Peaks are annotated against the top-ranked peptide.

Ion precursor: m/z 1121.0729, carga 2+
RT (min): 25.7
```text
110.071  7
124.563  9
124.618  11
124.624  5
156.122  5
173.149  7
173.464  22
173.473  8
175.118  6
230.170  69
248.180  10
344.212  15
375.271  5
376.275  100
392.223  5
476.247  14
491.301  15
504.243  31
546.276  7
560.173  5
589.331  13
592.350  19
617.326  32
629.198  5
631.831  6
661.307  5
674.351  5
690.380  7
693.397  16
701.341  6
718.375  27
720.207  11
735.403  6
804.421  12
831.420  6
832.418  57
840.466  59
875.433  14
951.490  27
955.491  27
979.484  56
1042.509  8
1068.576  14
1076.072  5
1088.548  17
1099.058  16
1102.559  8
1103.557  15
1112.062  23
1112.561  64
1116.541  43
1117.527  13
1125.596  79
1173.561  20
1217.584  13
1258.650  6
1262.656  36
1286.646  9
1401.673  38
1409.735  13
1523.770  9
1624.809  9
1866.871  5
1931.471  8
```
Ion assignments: 376.275: y1 +K[+229.1629], 491.301: y2 +D, 592.350: y3 +T, 693.397: y4 +T, 840.466: y5 +F, 955.491: y6 +D, 1068.576: y7 +L, 1125.596: y8 +G, 1262.656: y9 +H, 631.831: y9++, 1409.735: y10 +F, 1523.770: y11 +N, 1624.809: y12 +T, 344.212: b1 +[+229.1629]-N, 504.243: b2 +C[+57.0215], 617.326: b3 +L, 718.375: b4 +T, 832.418: b5 +N, 979.484: b6 +F, 1116.541: b7 +H, 1173.561: b8 +G, 1286.646: b9 +L, 1401.673: b10 +D, 701.341: b10++, 476.247: a2, 589.331: a3, 690.380: a4, 804.421: a5, 951.490: a6, 1088.548: a7, 1258.650: a9, 1112.062: precursor-H2O++, 1112.561: precursor-NH3++, 110.071: H immonium, 230.170: cleaved tag
Leading candidate: [+229.1629]-NC[+57.0215]LTNFHGLDFTTDK[+229.1629]
Conf.: 99%
Modified residues: a TMT 6/10/11-plex tag on the N-terminus, carbamidomethylation on C2 and a TMT 6/10/11-plex tag on K15; Chemical formula: C93[13C]8H155N23[15N]2O30S; Theoretical neutral mass: 2240.1301 Da; Error: +0.5 ppm; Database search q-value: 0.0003; From protein: Small ribosomal subunit protein eS1 (RPS1, G0S7T8); Measured neutral mass: 2240.131 Da

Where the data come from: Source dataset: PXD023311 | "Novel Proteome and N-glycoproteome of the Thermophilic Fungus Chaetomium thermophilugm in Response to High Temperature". Sample: Thermochaetoides thermophila. The sample: strain: CGMCC 3.17990; material: mycelium; medium: CCM medium; time: 3 days growth; temperature: 30, 50 and 55 °C mixed in one TMT set; fraction: 8. Digestion was done with trypsin. Acquisition details: instrument Q Exactive Plus, fragmentation HCD.